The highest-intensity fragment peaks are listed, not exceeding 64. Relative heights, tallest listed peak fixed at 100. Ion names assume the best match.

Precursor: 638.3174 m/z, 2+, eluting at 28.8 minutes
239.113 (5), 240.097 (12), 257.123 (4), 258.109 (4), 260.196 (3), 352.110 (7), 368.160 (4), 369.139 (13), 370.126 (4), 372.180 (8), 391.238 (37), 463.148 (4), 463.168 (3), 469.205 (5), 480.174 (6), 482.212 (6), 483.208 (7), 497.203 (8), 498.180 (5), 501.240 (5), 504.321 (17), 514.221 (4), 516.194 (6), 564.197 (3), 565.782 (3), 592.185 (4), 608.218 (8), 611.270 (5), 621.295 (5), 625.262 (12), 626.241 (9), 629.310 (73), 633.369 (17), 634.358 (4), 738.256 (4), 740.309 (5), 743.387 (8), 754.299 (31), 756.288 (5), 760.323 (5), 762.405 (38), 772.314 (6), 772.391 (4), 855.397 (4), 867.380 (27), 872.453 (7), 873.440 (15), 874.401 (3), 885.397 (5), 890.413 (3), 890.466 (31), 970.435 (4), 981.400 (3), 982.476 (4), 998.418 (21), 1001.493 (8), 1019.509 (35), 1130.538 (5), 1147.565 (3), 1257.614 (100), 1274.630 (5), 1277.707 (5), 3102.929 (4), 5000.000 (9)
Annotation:
260.196: y2+ +IK
391.238: y3+ +M
504.321: y4+ +I
633.369: y5+ +E
762.405: y6+ +E
890.466: y7+ +Q
1019.509: y8+ +E
1147.565: y9+ +Q
257.123: b2+ +QQ
514.221: b4+ +EQ
772.314: b6+ +EE
885.397: b7+ +I
872.453: y7-H2O+
873.440: y7-NH3+
1001.493: y8-H2O+
1130.538: y9-NH3+
565.782: y9-NH3++
239.113: b2-H2O+
240.097: b2-NH3+
368.160: b3-H2O+
369.139: b3-NH3+
497.203: b4-NH3+
625.262: b5-H2O+
626.241: b5-NH3+
754.299: b6-H2O+
867.380: b7-H2O+
998.418: b8-H2O+
629.310: precursor-H2O++
258.109: internal-QE
516.194: internal-EQEE
Putative peptide: QQEQEEIMIK
Reliability: secure
Modifications: none
Molecular formula: C53H90N14O20S
Monoisotopic mass: 1274.6177 Da
Precursor error: +2.0 ppm
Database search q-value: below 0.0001
Measured neutral mass: 1274.620 Da

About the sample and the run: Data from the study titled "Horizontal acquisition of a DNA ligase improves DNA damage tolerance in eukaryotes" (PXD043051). The sample is from Adineta vaga. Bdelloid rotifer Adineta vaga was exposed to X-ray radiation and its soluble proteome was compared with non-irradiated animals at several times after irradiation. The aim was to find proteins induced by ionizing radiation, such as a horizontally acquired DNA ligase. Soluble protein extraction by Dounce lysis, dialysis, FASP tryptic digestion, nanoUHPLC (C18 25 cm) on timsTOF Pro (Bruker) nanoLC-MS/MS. Experimental condition: material: whole animal soluble protein extract. Digestion protease: trypsin. Which instrument? timsTOF Pro.